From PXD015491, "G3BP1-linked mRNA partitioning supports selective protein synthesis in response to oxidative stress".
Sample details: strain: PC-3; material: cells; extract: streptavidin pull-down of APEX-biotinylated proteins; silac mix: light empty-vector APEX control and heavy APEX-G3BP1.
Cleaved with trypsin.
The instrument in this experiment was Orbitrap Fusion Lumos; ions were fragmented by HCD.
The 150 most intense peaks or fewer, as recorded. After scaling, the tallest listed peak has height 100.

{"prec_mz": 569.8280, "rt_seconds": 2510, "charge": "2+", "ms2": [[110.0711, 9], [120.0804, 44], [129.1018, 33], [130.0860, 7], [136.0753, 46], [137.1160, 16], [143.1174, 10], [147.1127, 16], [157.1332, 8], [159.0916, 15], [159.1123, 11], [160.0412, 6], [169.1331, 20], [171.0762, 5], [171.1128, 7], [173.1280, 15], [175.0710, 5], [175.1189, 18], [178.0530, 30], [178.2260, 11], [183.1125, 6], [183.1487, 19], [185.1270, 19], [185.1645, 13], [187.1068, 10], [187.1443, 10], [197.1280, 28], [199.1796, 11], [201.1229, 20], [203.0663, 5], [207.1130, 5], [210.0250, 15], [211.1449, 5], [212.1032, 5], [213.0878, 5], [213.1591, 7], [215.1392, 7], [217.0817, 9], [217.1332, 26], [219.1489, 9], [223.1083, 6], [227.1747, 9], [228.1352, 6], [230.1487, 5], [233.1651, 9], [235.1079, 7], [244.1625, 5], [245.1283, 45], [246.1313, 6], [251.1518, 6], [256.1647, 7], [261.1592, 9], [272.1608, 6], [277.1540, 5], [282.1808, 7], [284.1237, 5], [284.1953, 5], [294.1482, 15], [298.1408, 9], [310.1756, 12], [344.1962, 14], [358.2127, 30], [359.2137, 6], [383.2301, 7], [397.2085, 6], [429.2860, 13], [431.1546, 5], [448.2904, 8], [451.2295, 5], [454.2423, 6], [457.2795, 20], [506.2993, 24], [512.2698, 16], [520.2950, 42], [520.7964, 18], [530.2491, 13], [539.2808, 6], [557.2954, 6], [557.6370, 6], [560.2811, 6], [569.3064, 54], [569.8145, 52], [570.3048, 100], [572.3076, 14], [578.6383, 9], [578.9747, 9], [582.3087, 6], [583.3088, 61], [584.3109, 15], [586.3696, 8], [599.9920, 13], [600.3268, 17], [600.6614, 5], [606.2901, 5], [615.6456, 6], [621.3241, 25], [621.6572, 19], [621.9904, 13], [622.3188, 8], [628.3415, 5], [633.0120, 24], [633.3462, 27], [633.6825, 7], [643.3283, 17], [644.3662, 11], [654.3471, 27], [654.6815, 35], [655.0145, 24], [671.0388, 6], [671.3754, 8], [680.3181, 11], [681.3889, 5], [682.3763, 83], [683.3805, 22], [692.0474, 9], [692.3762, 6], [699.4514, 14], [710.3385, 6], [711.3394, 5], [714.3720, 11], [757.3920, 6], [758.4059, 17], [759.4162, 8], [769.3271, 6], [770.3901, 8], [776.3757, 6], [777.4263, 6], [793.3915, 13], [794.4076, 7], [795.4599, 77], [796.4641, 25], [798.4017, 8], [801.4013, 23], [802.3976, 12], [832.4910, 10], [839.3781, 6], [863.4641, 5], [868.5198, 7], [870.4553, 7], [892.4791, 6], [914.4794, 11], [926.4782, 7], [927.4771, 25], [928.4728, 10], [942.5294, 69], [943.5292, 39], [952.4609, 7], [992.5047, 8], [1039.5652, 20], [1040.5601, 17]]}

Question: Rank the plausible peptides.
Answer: VPFLVAETPR(+10)
Est. probability: 99%

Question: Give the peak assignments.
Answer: immonium F at 120.0804, a(2) at 169.1331, y(1) at 185.1270, b(2) at 197.1280, y(2) at 282.1808, int LVA at 284.1953, b(3) at 344.1962, int PFL at 358.2127, int PFL M+1 at 359.2137, y(3) at 383.2301, a(4) at 429.2860, b(4) at 457.2795, y(4) at 512.2698, y(9) 2+ at 520.2950, y(9) 2+ M+1 at 520.7964, y(5) at 583.3088, y(5) M+1 at 584.3109, y(6) at 682.3763, y(6) M+1 at 683.3805, y(7) at 795.4599, y(7) M+1 at 796.4641, y(8) at 942.5294, y(8) M+1 at 943.5292